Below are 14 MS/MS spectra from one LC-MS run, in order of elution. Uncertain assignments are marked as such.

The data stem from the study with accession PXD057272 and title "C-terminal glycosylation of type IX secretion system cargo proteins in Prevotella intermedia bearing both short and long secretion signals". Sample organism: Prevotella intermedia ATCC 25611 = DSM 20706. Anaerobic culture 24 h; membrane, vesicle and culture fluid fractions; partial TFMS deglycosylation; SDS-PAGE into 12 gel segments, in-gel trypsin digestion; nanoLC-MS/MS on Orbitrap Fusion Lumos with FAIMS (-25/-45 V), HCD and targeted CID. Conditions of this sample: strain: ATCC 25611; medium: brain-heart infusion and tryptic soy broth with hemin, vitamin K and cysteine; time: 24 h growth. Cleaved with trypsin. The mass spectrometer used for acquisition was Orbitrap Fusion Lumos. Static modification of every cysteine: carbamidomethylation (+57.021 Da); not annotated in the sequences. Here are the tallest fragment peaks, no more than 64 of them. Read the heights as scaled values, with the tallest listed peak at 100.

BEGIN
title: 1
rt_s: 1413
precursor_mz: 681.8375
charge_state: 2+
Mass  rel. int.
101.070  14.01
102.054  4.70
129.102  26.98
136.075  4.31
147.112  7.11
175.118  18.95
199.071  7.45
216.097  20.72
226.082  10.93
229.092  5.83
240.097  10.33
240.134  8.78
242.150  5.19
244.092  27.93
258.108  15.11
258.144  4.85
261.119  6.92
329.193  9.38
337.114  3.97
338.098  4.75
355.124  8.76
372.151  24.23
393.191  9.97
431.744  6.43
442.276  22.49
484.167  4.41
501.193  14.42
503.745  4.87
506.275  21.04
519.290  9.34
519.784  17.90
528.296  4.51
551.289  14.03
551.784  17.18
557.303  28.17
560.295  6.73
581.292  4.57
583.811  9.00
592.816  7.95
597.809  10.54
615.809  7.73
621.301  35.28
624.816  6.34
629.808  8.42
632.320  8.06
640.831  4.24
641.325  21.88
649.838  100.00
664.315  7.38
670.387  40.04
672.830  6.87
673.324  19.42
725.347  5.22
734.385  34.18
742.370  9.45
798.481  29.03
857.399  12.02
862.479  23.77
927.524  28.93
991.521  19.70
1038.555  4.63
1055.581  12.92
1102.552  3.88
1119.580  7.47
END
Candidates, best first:
* NEQEKIDIAM[Oxidation]R, high
Modified residues: oxidation on M10 | Calculated monoisotopic mass: 1361.6609 Da | Taxon: Prevotella intermedia | Precursor neutral mass: 1361.660 Da
Peaks accounted for: y1 at 175.118; y3 at 393.191; y4 at 506.275; y5 at 621.301; y6 at 734.385; y7 at 862.479; y7++ at 431.744; y8 at 991.521; y9 at 1119.580; y9++ at 560.295; y10++ at 624.816; b2 at 244.092; b3 at 372.151; b4 at 501.193; b6 at 742.370; b7 at 857.399; y3-CH4SO at 329.193; y4-CH4SO at 442.276; y5-CH4SO at 557.303; y6-CH4SO at 670.387; y7-CH4SO at 798.481; y8-CH4SO at 927.524; y9-CH4SO at 1055.581; y9-NH3 at 1102.552; y9-CH4SO++ at 528.296; y9-H2O++ at 551.289; y9-NH3++ at 551.784; y10-CH4SO++ at 592.816; y10-H2O++ at 615.809; b2-H2O at 226.082; b3-NH3 at 355.124; b4-NH3 at 484.167; b6-NH3 at 725.347; a2 at 216.097; prec-CH4SO++ at 649.838; prec-H2O++ at 672.830; prec-NH3++ at 673.324; int. EQ-H2O at 240.097; int. EK-H2O at 240.134; int. EQ at 258.108; int. EK at 258.144; immonium Q at 101.070; immonium E at 102.054

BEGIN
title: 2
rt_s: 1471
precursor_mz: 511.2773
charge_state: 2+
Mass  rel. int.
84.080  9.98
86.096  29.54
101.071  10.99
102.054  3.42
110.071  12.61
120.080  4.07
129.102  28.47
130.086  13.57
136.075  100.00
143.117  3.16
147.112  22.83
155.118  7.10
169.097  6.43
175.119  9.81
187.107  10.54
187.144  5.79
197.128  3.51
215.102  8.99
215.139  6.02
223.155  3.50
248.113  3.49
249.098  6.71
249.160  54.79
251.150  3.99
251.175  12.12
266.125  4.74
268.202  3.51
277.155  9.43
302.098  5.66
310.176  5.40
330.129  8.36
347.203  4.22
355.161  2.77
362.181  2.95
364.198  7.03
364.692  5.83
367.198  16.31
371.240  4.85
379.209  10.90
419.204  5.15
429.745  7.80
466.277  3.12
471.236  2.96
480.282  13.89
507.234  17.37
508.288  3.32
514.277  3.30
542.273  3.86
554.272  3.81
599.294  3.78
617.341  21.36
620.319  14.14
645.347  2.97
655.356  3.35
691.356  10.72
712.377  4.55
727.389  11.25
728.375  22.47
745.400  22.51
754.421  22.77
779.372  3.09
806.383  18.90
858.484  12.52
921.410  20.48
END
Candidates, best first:
* YLQHIGYK, high
Modified residues: none | Calculated monoisotopic mass: 1020.5393 Da | Taxon: Prevotella intermedia | Precursor neutral mass: 1020.540 Da
Peaks accounted for: y1 at 147.112; y2 at 310.176; y3 at 367.198; y4 at 480.282; y5 at 617.341; y6 at 745.400; y7 at 858.484; y7++ at 429.745; b2 at 277.155; b4 at 542.273; b5 at 655.356; b6 at 712.377; y1-H2O at 129.102; y1-NH3 at 130.086; y6-NH3 at 728.375; y6-NH3++ at 364.692; a2 at 249.160; a4 at 514.277; int. HI-CO at 223.155; int. HI at 251.150; int. QH at 266.125; int. LQH at 379.209; int. HIGY at 471.236; immonium K-NH3 at 84.080; immonium L/I at 86.096; immonium Q at 101.071; immonium H at 110.071; immonium Y at 136.075
Probably mixed in: VDDALCATR/2 at m/z 510.74, with y1 at 175.119; b2 at 215.102; b3 at 330.129; y3 at 347.203; y4 at 507.234; y5 at 620.319; y6 at 691.356; y7 at 806.383; y8 at 921.410

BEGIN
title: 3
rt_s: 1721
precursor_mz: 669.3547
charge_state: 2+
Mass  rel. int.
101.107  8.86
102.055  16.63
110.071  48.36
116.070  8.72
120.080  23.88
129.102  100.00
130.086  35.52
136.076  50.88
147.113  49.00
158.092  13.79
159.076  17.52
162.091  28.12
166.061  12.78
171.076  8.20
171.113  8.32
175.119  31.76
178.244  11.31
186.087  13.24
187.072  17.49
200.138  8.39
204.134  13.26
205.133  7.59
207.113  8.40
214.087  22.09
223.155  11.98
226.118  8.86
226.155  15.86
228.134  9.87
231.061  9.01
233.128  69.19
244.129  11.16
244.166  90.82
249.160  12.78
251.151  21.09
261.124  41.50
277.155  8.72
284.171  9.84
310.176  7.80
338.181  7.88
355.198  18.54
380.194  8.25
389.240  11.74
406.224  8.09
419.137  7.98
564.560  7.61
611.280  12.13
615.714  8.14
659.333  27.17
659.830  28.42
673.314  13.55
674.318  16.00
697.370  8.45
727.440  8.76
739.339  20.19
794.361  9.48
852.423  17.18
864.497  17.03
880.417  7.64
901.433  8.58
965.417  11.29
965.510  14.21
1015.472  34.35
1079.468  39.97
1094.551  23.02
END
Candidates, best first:
* GESSLHQILEPK, high
Modified residues: none | Calculated monoisotopic mass: 1336.6987 Da | Precursor neutral mass: 1336.695 Da
Peaks accounted for: y1 at 147.113; y2 at 244.166; y6 at 727.440; y7 at 864.497; b2 at 187.072; b6 at 611.280; b7 at 739.339; b8 at 852.423; b9 at 965.510; b10 at 1094.551; y1-H2O at 129.102; y1-NH3 at 130.086; y2-H2O at 226.155; y3-H2O at 355.198; a2 at 159.076; int. SLH at 338.181; immonium K at 101.107; immonium E at 102.055; immonium H at 110.071

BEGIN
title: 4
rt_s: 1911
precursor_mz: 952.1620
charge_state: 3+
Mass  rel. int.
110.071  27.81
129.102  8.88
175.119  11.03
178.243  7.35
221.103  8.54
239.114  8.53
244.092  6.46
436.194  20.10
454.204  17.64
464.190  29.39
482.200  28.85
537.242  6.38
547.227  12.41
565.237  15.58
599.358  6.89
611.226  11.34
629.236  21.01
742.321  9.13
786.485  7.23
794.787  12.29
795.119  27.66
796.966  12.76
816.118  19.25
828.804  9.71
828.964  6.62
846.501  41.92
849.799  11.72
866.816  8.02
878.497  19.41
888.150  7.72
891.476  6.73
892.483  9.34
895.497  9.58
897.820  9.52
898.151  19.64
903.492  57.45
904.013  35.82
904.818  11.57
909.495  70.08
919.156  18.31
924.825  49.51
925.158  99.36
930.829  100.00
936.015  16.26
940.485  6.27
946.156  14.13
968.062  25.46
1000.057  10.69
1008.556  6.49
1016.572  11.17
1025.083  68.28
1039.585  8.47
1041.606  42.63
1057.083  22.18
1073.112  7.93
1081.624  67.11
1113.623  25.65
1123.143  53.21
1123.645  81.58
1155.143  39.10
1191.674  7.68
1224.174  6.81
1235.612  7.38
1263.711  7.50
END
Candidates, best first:
* ENTHM[Oxidation]INKDVLAQM[Oxidation]RPGTILINTGR, high
Modified residues: oxidation on M5 and oxidation on M14 | Calculated monoisotopic mass: 2853.4589 Da | Precursor neutral mass: 2853.464 Da
Peaks accounted for: y1 at 175.119; y7 at 786.485; y10 at 1041.606; y11++ at 599.358; y15++ at 828.964; y16++ at 878.497; y17++ at 936.015; y18++ at 1000.057; y19++ at 1057.083; y20++ at 1113.623; b2 at 244.092; b4 at 482.200; b5 at 629.236; b6 at 742.321; y15-CH4SO++ at 796.966; y16-CH4SO++ at 846.501; y17-CH4SO++ at 904.013; y18-CH4SO++ at 968.062; y19-CH4SO++ at 1025.083; y20-CH4SO++ at 1081.624; b4-H2O at 464.190; b5-CH4SO at 565.237; b5-H2O at 611.226; a4 at 454.204; prec-CH4SO+++ at 930.829; prec-H2O+++ at 946.156; immonium H at 110.071

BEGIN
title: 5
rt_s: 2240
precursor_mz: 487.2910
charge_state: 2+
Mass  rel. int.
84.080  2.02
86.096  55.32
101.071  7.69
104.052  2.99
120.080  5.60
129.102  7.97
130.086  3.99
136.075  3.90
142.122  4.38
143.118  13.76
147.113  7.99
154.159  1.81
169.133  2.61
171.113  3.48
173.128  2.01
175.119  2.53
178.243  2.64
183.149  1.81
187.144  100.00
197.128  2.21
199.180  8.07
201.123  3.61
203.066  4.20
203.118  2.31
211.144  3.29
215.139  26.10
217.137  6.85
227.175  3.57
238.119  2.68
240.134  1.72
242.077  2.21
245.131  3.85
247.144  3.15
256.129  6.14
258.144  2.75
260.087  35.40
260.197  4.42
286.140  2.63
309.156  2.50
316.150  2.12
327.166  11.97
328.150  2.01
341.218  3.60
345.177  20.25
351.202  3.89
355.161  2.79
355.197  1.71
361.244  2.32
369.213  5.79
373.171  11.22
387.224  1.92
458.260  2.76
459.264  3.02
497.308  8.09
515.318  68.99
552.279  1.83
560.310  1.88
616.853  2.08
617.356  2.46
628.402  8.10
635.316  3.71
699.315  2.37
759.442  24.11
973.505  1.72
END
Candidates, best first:
* TIMIPGTLK, high
Modified residues: none | Calculated monoisotopic mass: 972.5678 Da | Precursor neutral mass: 972.567 Da
Peaks accounted for: y1 at 147.113; y2 at 260.197; y3 at 361.244; y5 at 515.318; y6 at 628.402; y7 at 759.442; b2 at 215.139; b4 at 459.264; y1-H2O at 129.102; y1-NH3 at 130.086; y4-NH3++ at 201.123; y5-H2O at 497.308; b2-H2O at 197.128; a2 at 187.144; int. IP-CO at 183.149; int. IP at 211.144; int. IM-CO at 217.137; int. PGT-H2O at 238.119; int. IM at 245.131; int. PGT at 256.129; int. IPGT at 369.213; immonium K-NH3 at 84.080; immonium L/I at 86.096; immonium M at 104.052

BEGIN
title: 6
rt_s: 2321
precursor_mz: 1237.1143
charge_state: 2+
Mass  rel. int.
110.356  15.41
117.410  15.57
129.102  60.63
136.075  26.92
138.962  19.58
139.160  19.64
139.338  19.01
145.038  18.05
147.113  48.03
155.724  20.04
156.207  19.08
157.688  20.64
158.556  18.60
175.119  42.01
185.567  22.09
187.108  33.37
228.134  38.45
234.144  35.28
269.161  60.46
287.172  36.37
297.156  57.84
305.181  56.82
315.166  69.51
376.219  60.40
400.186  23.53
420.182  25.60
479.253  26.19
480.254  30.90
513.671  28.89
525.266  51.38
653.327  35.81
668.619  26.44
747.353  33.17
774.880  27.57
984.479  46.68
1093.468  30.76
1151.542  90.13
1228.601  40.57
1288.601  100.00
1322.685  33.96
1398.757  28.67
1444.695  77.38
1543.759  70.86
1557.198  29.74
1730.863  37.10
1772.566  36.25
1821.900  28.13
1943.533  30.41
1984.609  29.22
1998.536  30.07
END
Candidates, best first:
* GGSIINMASVVGVHGNAGQANYAASK, fairly high
Modified residues: none | Calculated monoisotopic mass: 2472.2180 Da | Taxon: Prevotella intermedia | Precursor neutral mass: 2472.214 Da
Peaks accounted for: y1 at 147.113; y2 at 234.144; y3 at 305.181; y4 at 376.219; y6 at 653.327; y12 at 1151.542; y13 at 1288.601; y15 at 1444.695; y16 at 1543.759; b4 at 315.166; b14 at 1322.685; y1-H2O at 129.102; y3-H2O at 287.172; b4-H2O at 297.156; b6-NH3 at 525.266; prec-NH3++ at 1228.601; int. SV at 187.108; int. IN at 228.134; immonium Y at 136.075

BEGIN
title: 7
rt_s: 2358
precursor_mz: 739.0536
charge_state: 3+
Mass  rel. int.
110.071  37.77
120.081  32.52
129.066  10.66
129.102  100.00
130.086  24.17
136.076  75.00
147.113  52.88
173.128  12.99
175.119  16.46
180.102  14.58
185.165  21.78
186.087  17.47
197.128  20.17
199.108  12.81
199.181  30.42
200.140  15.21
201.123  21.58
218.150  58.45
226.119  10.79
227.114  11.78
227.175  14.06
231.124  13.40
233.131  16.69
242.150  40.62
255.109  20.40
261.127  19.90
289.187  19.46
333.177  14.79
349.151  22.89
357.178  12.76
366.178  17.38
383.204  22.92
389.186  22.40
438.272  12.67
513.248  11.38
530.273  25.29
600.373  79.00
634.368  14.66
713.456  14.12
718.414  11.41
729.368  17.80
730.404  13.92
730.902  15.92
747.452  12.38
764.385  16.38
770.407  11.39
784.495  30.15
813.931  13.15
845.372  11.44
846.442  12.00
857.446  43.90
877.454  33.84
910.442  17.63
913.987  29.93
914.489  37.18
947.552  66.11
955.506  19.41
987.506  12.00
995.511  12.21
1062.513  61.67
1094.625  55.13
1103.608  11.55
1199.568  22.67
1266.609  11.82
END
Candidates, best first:
* GALM[Oxidation]LSVSIKHPDAEAFVDAK, high
Modified residues: oxidation on M4 | Calculated monoisotopic mass: 2214.1355 Da | Precursor neutral mass: 2214.139 Da
Peaks accounted for: y1 at 147.113; y2 at 218.150; y3 at 333.177; y10 at 1062.513; y11 at 1199.568; y15++ at 813.931; y16++ at 857.446; y17++ at 913.987; y18++ at 987.506; b2 at 129.066; b3 at 242.150; b4 at 389.186; y1-H2O at 129.102; y1-NH3 at 130.086; y2-H2O at 200.140; y2-NH3 at 201.123; y18-CH4SO++ at 955.506; b5-CH4SO at 438.272; immonium H at 110.071; immonium F at 120.081; y17++ iso1 at 914.489

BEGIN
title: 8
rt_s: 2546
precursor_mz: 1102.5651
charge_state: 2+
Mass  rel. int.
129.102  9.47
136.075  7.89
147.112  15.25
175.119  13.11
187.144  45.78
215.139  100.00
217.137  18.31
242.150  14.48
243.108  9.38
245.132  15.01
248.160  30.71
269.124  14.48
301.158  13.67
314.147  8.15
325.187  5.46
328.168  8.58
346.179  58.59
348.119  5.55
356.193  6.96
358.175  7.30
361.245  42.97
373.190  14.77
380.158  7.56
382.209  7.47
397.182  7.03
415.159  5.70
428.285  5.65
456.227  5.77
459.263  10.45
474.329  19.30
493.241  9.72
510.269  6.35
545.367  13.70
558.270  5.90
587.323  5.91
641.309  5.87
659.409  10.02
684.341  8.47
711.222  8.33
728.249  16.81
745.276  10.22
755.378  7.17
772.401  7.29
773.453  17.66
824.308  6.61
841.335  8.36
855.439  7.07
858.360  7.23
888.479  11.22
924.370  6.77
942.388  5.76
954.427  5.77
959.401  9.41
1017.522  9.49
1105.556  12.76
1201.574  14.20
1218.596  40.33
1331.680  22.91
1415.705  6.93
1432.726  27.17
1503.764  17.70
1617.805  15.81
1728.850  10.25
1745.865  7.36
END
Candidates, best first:
* TLMLQNATINSEDNNAILTK, high
Modified residues: none | Calculated monoisotopic mass: 2203.1154 Da | Precursor neutral mass: 2203.116 Da
Peaks accounted for: y1 at 147.112; y2 at 248.160; y3 at 361.245; y4 at 474.329; y5 at 545.367; y6 at 659.409; y7 at 773.453; y8 at 888.479; y9 at 1017.522; y11 at 1218.596; y12 at 1331.680; y13 at 1432.726; y14 at 1503.764; y15 at 1617.805; y16 at 1745.865; b2 at 215.139; b3 at 346.179; b4 at 459.263; b5 at 587.323; b7 at 772.401; y1-H2O at 129.102; y11-NH3 at 1201.574; y13-NH3 at 1415.705; y16-NH3 at 1728.850; b3-H2O at 328.168; b6-NH3 at 684.341; b7-NH3 at 755.378; b8-H2O at 855.439; a2 at 187.144; int. LM-CO at 217.137; int. LQ at 242.150; int. QN at 243.108; int. LM at 245.132; int. QNA at 314.147; int. LQN at 356.193; int. MLQ at 373.190; int. DNNA at 415.159

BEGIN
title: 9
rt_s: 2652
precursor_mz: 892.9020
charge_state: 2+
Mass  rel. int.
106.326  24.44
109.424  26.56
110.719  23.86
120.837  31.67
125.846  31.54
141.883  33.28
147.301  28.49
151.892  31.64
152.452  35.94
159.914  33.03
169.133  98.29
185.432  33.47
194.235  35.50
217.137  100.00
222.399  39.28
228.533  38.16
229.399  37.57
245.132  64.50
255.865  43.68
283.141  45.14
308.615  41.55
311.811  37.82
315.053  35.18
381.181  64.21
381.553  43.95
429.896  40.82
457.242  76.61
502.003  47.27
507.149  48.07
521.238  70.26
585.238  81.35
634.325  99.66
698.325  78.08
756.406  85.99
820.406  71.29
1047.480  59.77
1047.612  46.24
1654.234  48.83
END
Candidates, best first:
* LMNDADLQWLGM[Oxidation]M[Oxidation]SK, fairly high
Modified residues: oxidation on M12 and oxidation on M13 | Calculated monoisotopic mass: 1783.7943 Da | Taxon: Prevotella intermedia | Precursor neutral mass: 1783.789 Da
Peaks accounted for: y3 at 381.181; y5 at 585.238; y6 at 698.325; b2 at 245.132; y5-CH4SO at 521.238; y6-CH4SO at 634.325; y7-CH4SO at 820.406; a2 at 217.137

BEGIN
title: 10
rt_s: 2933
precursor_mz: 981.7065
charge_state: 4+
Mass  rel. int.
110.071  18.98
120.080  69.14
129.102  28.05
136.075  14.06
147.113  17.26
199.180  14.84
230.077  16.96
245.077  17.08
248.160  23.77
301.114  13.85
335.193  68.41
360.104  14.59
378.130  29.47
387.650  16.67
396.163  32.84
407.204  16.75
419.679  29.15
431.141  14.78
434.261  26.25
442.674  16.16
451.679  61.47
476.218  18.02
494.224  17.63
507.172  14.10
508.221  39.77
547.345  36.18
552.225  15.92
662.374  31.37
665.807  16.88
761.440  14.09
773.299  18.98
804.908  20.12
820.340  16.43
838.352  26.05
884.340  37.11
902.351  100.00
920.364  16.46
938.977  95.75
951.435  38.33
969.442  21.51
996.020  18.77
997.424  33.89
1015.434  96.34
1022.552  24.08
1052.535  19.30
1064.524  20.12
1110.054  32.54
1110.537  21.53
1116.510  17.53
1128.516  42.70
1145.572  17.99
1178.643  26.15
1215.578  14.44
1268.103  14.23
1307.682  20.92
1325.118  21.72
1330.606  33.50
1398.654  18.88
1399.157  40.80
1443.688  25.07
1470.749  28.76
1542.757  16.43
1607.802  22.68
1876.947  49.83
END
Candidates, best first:
* EHGVM[Oxidation]M[Oxidation]GQIIFDDEADNIPTAHYEGVNFVDLVSTK, high
Modified residues: oxidation on M5 and oxidation on M6 | Calculated monoisotopic mass: 3922.8030 Da | Taxon: Prevotella intermedia | Precursor neutral mass: 3922.797 Da
Peaks accounted for: y1 at 147.113; y2 at 248.160; y3 at 335.193; y4 at 434.261; y5 at 547.345; y6 at 662.374; y7 at 761.440; y9 at 1022.552; y11 at 1178.643; y12 at 1307.682; y13 at 1470.749; y14 at 1607.802; y17 at 1876.947; y17++ at 938.977; y19++ at 1052.535; y20++ at 1110.054; y21++ at 1145.572; y24++ at 1325.118; y25++ at 1398.654; b7++ at 387.650; b8 at 902.351; b8++ at 451.679; b9 at 1015.434; b9++ at 508.221; b10 at 1128.516; y1-H2O at 129.102; b5-H2O at 552.225; b8-CH4SO at 838.352; b8-H2O at 884.340; b8-H2O++ at 442.674; b9-CH4SO at 951.435; b9-H2O at 997.424; b10-CH4SO at 1064.524; int. DN at 230.077; int. DE at 245.077; int. ADN at 301.114; int. DDE at 360.104; int. FDD at 378.130; int. PTAH at 407.204; int. DDEA at 431.141; int. FDDE at 507.172; immonium H at 110.071; immonium F at 120.080; immonium Y at 136.075; y25++ iso1 at 1399.157

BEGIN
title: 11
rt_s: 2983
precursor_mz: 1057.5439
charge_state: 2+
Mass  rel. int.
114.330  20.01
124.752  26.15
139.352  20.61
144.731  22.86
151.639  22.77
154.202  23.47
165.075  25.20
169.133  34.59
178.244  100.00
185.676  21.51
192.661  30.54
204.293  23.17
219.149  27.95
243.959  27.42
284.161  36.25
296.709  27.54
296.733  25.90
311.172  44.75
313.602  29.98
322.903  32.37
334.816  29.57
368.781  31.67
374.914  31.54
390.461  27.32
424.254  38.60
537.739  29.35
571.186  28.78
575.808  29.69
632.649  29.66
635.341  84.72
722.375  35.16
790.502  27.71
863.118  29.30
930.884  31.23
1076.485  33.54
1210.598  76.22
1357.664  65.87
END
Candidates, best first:
* VFSPVNLFGQTTTSPYEVK, low
Precursor neutral mass: 2113.073 Da
Peaks accounted for: y5 at 635.341; y6 at 722.375; y11 at 1210.598; y12 at 1357.664; a2 at 219.149; int. SPV at 284.161; int. PVN at 311.172; int. PVNL at 424.254

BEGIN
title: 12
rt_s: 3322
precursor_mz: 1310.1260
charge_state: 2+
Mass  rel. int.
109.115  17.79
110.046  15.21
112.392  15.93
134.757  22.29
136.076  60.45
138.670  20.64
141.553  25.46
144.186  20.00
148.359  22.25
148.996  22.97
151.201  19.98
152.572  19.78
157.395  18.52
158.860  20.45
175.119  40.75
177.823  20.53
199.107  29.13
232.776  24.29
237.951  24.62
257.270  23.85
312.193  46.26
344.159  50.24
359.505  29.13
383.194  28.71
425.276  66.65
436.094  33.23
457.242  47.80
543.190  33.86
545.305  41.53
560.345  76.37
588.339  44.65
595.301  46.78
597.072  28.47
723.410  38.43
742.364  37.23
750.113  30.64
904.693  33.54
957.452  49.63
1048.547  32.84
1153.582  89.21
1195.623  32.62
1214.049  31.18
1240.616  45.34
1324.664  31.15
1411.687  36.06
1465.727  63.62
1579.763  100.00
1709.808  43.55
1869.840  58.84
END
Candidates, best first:
* YPTLLYCEGGPQSPVSQFWSFR, fairly high
Modified residues: only the fixed ones | Calculated monoisotopic mass: 2618.2264 Da | Precursor neutral mass: 2618.237 Da
Peaks accounted for: y1 at 175.119; y4 at 595.301; y5 at 742.364; y7 at 957.452; y9 at 1153.582; y10 at 1240.616; y12 at 1465.727; y14 at 1579.763; b5 at 588.339; b3-H2O at 344.159; b4-H2O at 457.242; a5 at 560.345; int. PTL at 312.193; int. PTLL at 425.276; immonium Y at 136.076

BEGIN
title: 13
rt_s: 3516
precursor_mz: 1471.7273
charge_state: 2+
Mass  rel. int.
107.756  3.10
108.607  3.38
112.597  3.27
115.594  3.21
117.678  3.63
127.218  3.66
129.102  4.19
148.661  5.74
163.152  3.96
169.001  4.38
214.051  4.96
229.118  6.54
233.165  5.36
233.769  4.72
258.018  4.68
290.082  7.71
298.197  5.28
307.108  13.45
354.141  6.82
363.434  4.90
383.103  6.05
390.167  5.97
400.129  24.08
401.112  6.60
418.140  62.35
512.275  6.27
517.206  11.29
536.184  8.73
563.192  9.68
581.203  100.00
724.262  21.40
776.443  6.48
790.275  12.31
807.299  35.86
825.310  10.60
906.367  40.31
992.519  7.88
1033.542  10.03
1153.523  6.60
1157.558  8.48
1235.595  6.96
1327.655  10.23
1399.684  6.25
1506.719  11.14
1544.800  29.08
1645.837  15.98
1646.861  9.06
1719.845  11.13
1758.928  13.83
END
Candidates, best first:
* [Acetyl]-M[Oxidation]NQYETVFILTPVLSDEQMKEAVAK, fairly high
Modified residues: acetylation on the N-terminus and oxidation on M1 | Calculated monoisotopic mass: 2941.4453 Da | Taxon: Prevotella intermedia | Precursor neutral mass: 2941.440 Da
Peaks accounted for: y7 at 776.443; y9 at 1033.542; y11 at 1235.595; y14 at 1544.800; y15 at 1645.837; y16 at 1758.928; b5 at 724.262; b6 at 825.310; y1-H2O at 129.102; b6-H2O at 807.299; b7-H2O at 906.367; int. PVLSD at 512.275

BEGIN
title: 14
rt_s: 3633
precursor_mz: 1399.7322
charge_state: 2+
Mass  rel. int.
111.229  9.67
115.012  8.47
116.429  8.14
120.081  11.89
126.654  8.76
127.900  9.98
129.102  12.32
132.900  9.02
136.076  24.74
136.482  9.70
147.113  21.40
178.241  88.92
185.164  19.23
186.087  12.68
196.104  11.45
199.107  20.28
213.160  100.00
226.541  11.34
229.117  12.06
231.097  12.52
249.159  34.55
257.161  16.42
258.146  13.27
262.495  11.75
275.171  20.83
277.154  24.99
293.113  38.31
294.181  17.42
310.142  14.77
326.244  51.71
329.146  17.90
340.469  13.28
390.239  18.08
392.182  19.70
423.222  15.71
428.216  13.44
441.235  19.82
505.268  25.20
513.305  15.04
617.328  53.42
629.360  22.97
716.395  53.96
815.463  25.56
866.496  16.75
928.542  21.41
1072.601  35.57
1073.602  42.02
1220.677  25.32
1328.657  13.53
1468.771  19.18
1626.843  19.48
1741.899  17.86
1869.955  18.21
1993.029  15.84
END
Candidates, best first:
* VLIYEPTLEDGTTFFGSLVVNDLQK, fairly high
Modified residues: none | Calculated monoisotopic mass: 2797.4426 Da | Precursor neutral mass: 2797.450 Da
Peaks accounted for: y1 at 147.113; y2 at 275.171; y5 at 617.328; y6 at 716.395; y7 at 815.463; y8 at 928.542; y10 at 1072.601; b2 at 213.160; b3 at 326.244; y1-H2O at 129.102; y2-H2O at 257.161; y2-NH3 at 258.146; a2 at 185.164; int. VND at 329.146; int. LIY at 390.239; int. VVND at 428.216; int. EPTL at 441.235; immonium F at 120.081; immonium Y at 136.076; y10 iso1 at 1073.602